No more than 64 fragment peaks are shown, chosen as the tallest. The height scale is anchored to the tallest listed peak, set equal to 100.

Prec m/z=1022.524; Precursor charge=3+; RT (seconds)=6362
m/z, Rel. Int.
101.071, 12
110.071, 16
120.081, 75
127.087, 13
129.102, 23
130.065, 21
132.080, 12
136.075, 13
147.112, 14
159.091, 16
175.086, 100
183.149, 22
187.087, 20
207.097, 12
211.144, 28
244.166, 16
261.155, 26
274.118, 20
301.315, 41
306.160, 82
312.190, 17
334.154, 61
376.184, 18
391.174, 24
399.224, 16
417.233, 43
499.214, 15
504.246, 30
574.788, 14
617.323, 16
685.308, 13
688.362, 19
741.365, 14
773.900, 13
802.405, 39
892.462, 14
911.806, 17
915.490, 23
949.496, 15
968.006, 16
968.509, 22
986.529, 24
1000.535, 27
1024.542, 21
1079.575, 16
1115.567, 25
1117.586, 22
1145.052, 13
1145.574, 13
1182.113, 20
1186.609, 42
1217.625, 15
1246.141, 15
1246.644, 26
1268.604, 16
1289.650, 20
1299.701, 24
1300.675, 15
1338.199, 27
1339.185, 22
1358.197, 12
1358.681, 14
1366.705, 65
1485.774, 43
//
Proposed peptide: FWGPSGAESVIGGVHVWLAEAINALQDNK [99%]
Calculated mass: 3064.5407 Da; Explained intensity: 62%; Protein: Glypican-1 (Gpc1, Q9QZF2); Neutral mass: 3064.550 Da
Peak labels:
101.071,imm. Q
110.071,imm. H
120.081,imm. F
129.102,y1-H2O
147.112,y1
159.091,imm. W
261.155,y2
306.160,a2
334.154,b2
376.184,y3
391.174,b3
504.246,y4
617.323,y5
685.308,b7-H2O
688.362,y6
741.365,b15^2+
802.405,y7
892.462,y26^3+
915.490,y8
968.006,y18^2+
968.509,y9-H2O
986.529,y9
1024.542,y19^2+
1115.567,y10
1117.586,y21^2+
1182.113,y22^2+
1186.609,y11
1217.625,y23^2+
1246.141,y24^2+
1246.644,y24^2+ isotope
1289.650,y25^2+
1299.701,y12
1338.199,y26^2+
1358.197,y27-NH3^2+
1366.705,y27^2+
1485.774,y13

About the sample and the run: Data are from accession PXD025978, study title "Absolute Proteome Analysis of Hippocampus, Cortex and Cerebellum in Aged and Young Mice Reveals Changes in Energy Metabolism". Sample origin: Mus musculus. Experimental condition: strain: C57BL/10J; extract: SDS lysate, MED FASP LysC and trypsin digest. Proteins were digested with trypsin. Instrument: Q Exactive HF; fragmentation: HCD.